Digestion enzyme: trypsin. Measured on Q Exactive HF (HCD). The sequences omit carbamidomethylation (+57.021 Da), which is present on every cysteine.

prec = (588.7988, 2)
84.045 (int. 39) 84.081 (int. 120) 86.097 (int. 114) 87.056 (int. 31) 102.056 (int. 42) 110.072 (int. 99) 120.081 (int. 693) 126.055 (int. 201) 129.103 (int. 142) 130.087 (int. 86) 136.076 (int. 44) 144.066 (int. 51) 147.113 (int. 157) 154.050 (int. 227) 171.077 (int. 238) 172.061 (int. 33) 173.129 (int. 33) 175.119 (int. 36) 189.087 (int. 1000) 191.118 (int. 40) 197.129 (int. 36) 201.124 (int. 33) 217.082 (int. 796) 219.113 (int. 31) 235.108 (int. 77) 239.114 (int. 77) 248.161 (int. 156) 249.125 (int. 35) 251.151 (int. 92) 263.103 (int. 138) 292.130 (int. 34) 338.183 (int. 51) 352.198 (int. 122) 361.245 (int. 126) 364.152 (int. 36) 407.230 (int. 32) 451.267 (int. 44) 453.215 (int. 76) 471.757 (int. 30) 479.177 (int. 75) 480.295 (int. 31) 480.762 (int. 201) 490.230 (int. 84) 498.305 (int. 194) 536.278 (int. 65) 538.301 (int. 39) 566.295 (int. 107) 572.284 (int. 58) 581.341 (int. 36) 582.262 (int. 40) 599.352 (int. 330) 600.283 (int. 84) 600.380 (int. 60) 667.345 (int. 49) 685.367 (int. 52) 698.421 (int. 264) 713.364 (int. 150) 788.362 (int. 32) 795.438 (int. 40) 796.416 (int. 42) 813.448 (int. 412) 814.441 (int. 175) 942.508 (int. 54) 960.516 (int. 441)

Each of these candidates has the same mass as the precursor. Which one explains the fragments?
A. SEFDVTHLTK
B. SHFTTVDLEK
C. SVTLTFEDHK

Candidate A. Counting the matched b and y ions gives 13 for A, 2 for B and 1 for C.

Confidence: almost certain, 99%
Peaks accounted for: E-H2O immonium at 84.045; K-NH3 immonium at 84.081; L/I immonium at 86.097; E immonium at 102.056; H immonium at 110.072; F immonium at 120.081; y1-H2O at 129.103; y1-NH3 at 130.087; y1 at 147.113; int VT-CO at 173.129; a2 at 189.087; int VT at 201.124; b2 at 217.082; int FD-CO at 235.108; int TH at 239.114; y2 at 248.161; int HL at 251.151; int FD at 263.103; int VTH at 338.183; int THL at 352.198; y3 at 361.245; b3 at 364.152; y7++ at 407.230; int VTHL at 451.267; y8-H2O++ at 471.757; b4 at 479.177; y4-H2O at 480.295; y8++ at 480.762; y4 at 498.305; y9-H2O++ at 536.278; y5-H2O at 581.341; y5 at 599.352; y6 at 698.421; y7-H2O at 795.438; y7-NH3 at 796.416; y7 at 813.448; y8-H2O at 942.508; y8 at 960.516